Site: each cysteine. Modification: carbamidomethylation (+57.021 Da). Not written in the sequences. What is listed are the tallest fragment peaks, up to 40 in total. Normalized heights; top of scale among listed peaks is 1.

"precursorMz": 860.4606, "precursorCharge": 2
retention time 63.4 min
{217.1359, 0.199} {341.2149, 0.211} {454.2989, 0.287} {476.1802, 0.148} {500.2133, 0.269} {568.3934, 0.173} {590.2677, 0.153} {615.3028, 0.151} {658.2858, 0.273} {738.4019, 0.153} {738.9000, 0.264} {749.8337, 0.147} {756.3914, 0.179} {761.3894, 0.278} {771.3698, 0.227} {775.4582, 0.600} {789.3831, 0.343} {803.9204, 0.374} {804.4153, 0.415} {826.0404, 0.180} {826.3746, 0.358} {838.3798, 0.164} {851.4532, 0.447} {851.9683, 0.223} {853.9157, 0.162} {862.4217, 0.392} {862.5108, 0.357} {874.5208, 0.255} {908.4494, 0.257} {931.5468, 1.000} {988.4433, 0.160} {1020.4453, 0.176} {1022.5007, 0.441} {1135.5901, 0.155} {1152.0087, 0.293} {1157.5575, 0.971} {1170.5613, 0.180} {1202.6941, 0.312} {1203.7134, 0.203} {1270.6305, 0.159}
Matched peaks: 217.1359 = a2; 500.2133 = b5-H2O; 658.2858 = b7-H2O; 738.4019 = y15(2+); 738.9000 = y15(2+) M+1; 761.3894 = a8; 771.3698 = b8-H2O; 775.4582 = y7; 789.3831 = b8; 803.9204 = y16(2+); 804.4153 = y16(2+) M+1; 851.4532 = precursor-H2O(2+); 874.5208 = y8; 931.5468 = y9; 1202.6941 = y12; 1270.6305 = b13-H2O
Top candidate: IMGSEGTLGVITEATIK
P(correct): 0.90
Chemical formula: C74H130N18O26S
Calculated mass: 1718.9124 Da
Precursor mass error: -3.4 ppm
Precursor neutral mass: 1718.907 Da
Residues whose order the peaks leave open: G3-E5, G6-L8, I11-K17

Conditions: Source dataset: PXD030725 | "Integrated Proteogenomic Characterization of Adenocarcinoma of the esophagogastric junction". Sample origin: Homo sapiens. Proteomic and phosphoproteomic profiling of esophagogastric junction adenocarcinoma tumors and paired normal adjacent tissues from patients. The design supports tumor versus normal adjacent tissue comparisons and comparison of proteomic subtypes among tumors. Experimental condition: material: esophagogastric junction tissue. Proteolytic enzyme: trypsin. Analysis was carried out on autoflex.